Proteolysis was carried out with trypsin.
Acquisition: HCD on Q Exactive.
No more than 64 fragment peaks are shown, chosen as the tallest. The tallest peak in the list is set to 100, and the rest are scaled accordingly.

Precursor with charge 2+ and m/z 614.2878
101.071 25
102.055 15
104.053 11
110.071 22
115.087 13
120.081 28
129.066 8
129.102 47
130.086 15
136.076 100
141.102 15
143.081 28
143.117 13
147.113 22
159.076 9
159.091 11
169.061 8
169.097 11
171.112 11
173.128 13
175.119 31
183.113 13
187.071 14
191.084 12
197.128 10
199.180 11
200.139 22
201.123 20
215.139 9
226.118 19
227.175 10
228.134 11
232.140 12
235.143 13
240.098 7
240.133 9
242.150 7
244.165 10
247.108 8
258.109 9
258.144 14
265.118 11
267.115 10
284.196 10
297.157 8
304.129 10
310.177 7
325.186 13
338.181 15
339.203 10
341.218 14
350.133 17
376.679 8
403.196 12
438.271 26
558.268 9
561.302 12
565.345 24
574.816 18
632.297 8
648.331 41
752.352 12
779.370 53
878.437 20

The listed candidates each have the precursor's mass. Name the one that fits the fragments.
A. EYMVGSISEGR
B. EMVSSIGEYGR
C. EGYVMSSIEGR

EGYVMSSIEGR, labeled C. Count the b and y ions that match: 4 for A, 2 for B and 8 for C.

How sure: confident
Fragment annotation: y1 = 175.119; y2 = 232.140; y5 = 561.302; y6 = 648.331; y7 = 779.370; y8 = 878.437; b2 = 187.071; b3 = 350.133; b2-H2O = 169.061; a1 = 102.055; a2 = 159.076; Imm-M = 104.053; Imm-Y = 136.076